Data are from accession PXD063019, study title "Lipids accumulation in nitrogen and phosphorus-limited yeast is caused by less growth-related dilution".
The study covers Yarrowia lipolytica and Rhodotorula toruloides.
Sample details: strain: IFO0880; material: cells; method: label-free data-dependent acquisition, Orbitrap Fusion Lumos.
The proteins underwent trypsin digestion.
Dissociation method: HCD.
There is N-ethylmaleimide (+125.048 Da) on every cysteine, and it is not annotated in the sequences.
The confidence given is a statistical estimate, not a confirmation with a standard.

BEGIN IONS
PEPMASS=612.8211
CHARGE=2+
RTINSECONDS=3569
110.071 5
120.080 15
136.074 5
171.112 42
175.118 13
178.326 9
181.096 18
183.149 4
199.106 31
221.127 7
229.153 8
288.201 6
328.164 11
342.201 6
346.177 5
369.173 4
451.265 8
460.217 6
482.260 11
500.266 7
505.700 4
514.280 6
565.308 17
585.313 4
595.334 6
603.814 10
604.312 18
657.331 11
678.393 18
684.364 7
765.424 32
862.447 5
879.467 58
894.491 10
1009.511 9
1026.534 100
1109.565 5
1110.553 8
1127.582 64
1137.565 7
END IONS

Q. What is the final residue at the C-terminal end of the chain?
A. It is arginine (R).

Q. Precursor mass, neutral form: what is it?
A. The calculation (m/z − 1.00728) × 2 returns 1223.628 Da.

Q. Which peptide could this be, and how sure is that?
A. PTFNSLNYLR
Posterior probability: 99%

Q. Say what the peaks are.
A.
120.080: imm F
136.074: imm Y
171.112: a2
175.118: y1
181.096: b2-H2O
199.106: b2
288.201: y2
328.164: b3-H2O
346.177: b3
451.265: y3
460.217: b4
565.308: y4
603.814: precursor-H2O++
604.312: precursor-NH3++
678.393: y5
765.424: y6
862.447: y7-NH3
879.467: y7
1009.511: y8-NH3
1026.534: y8
1109.565: y9-H2O
1110.553: y9-NH3
1127.582: y9

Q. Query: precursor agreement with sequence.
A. The m/z calculates to 612.8222, so the error is -1.8 ppm.